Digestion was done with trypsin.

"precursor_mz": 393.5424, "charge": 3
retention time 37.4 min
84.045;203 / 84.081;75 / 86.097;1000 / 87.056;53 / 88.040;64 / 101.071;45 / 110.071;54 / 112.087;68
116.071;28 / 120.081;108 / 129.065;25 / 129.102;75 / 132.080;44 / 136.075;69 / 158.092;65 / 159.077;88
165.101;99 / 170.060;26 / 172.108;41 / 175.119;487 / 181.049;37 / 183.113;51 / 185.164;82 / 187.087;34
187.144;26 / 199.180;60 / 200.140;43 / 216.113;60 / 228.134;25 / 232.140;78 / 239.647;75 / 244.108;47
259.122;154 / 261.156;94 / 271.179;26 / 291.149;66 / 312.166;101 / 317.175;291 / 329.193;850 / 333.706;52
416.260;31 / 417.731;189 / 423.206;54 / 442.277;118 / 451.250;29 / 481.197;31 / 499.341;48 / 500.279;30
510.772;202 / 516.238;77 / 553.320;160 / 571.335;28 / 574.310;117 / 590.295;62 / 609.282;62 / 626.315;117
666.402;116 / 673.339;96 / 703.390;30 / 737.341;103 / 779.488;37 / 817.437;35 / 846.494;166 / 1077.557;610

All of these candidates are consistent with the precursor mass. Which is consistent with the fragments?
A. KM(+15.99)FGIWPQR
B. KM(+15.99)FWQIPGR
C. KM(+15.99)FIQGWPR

Answer: B (KM(+15.99)FWQIPGR). Series b and y, matched ions: 2 for A, 8 for B and 2 for C.

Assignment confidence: firm
Explained peaks:
mz,ion
84.045,imm(Q-NH3)
84.081,imm(K-NH3)
86.097,imm(L/I)
101.071,imm(Q)
112.087,imm(R-NH3)
120.081,imm(F)
158.092,y1-NH3+
165.101,y3++
175.119,y1+
232.140,y2+
312.166,y3-NH3+
329.193,y3+
423.206,b3+
442.277,y4+
609.282,b4+
737.341,b5+